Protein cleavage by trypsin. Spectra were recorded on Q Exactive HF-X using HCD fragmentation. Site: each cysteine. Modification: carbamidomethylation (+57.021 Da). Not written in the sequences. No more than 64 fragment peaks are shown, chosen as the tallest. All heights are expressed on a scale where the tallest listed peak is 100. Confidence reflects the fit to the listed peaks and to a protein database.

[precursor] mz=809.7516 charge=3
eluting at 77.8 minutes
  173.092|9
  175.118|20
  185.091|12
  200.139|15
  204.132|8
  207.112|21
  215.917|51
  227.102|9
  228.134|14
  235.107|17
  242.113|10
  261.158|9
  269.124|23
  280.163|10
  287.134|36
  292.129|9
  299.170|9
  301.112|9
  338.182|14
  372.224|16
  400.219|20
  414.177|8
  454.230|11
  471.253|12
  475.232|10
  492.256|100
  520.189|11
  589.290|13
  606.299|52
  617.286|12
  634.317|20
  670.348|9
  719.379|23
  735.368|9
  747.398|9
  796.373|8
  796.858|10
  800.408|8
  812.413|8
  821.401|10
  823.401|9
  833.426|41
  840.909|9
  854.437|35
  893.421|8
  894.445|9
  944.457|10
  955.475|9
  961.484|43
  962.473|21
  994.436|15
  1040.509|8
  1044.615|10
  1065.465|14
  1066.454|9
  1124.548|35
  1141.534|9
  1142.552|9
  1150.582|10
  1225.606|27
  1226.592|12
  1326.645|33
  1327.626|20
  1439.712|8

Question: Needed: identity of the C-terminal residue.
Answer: Arginine (R).

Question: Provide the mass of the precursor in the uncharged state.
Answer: 2426.233 Da, the result of (m/z minus 1.00728) times 3.

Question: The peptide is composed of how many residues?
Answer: A total of 22 residues.

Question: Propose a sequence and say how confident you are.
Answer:
1) ATNIAYIGPSLTTYQNLNPGYR (99%)

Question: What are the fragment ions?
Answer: y1 = 175.118 | y2 = 338.182 | y4 = 492.256 | y5 = 606.299 | y6 = 719.379 | y7 = 833.426 | y8 = 961.484 | y9 = 1124.548 | y10 = 1225.606 | y11 = 1326.645 | y12 = 1439.712 | y14^2 = 812.413 | y15^2 = 840.909 | b2 = 173.092 | b3 = 287.134 | b4 = 400.219 | b5 = 471.253 | b6 = 634.317 | b7 = 747.398 | y4-17 = 475.232 | y8-17 = 944.457 | b3-18 = 269.124 | b5-17 = 454.230 | b6-17 = 617.286 | a4 = 372.224 | int. PS = 185.091 | int. NI-28 = 200.139 | int. AY-28 = 207.112 | int. NI = 228.134 | int. AY = 235.107 | int. GPS = 242.113 | int. YQ = 292.129 | int. NIA = 299.170

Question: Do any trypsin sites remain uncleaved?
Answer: No site was missed.

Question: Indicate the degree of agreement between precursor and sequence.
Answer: Taking 809.7483 as the calculated m/z, the error equals +4.1 ppm.